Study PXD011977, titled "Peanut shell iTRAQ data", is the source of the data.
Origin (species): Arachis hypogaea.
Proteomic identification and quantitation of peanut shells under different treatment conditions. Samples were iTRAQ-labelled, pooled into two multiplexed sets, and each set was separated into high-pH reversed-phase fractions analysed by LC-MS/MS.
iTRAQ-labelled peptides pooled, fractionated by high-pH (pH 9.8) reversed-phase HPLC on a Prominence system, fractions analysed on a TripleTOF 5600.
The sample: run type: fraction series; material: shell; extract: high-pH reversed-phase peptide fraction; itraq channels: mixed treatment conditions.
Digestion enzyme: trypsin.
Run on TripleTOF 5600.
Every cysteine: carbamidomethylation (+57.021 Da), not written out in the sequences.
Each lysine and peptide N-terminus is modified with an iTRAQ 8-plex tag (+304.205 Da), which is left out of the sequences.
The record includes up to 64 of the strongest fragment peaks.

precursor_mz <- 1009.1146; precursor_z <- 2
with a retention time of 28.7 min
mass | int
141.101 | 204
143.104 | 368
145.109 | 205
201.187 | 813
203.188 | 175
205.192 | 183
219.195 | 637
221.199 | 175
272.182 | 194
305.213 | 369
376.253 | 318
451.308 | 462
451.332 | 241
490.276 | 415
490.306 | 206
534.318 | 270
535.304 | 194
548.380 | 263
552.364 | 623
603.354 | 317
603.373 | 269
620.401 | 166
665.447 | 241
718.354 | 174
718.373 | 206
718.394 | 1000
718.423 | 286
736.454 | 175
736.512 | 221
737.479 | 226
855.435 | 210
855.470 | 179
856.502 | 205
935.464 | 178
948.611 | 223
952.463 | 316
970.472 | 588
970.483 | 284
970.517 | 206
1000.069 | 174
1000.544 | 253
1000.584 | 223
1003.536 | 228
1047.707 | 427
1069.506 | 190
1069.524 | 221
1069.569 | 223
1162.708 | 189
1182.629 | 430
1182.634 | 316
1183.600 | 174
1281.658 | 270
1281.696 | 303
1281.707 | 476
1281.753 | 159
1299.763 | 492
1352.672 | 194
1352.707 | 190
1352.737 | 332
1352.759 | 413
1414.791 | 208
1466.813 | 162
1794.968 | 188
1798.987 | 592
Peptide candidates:
- ANLDHDVIVALTK (0.99)
Modified residues: only the fixed ones
Molecular formula: C76[13C]14H153N23[15N]2O26
Calculated monoisotopic mass: 2016.1829 Da
Error: +15.7 ppm
Explained intensity: 29%
Bond coverage: 10 of 12
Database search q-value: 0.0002
Assignments:
intact tag 305.21
b1 376.25
y2 552.36
b3 603.37
y3 665.45
b4 718.39
b5 855.47
b6-H2O 952.46
b6 970.48
prec-NH3++ 1000.58
y7 1047.71
b7 1069.57
b8 1182.63
b9 1281.71
b10 1352.74